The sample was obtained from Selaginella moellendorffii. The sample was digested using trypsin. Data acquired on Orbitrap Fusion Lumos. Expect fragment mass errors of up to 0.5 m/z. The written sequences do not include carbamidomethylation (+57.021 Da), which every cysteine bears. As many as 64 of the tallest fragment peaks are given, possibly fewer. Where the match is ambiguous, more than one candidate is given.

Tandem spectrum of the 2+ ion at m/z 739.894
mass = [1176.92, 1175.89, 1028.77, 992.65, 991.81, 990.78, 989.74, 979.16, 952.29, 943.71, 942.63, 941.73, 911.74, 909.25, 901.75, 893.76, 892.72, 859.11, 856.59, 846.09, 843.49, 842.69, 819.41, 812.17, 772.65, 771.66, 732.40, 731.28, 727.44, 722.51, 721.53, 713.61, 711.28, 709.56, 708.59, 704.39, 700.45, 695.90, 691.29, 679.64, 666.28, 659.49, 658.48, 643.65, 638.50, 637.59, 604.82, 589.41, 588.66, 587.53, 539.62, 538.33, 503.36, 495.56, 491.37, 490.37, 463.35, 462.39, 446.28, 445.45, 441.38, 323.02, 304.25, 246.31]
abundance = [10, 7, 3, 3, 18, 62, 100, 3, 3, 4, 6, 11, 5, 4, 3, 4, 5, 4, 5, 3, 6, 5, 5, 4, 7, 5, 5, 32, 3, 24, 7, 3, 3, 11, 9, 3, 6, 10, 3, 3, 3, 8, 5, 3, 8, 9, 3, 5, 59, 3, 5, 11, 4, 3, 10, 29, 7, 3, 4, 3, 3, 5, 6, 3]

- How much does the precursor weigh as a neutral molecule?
  Result 1477.773 Da; calc: (m/z − 1.00728) × 2.

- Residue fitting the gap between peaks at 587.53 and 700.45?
  The peaks are 112.92 apart, matching leucine or isoleucine (L/I) with residue mass 113.08.

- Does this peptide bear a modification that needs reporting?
  None.

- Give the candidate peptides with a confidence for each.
  GFVWPLAAVSEFR - secure, 99%

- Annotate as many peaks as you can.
  538.33 -> y4 | 637.59 -> y5 | 708.59 -> y6 | 892.72 -> y8 | 989.74 -> y9 | 1175.89 -> y10 | 588.66 -> y10++ | 490.37 -> b4 | 587.53 -> b5 | 700.45 -> b6 | 771.66 -> b7 | 842.69 -> b8 | 941.73 -> b9 | 1028.77 -> b10 | 462.39 -> a4 | 731.28 -> p-H2O++ | 491.37 -> b4 M+1 | 893.76 -> y8 M+1 | 942.63 -> b9 M+1 | 990.78 -> y9 M+1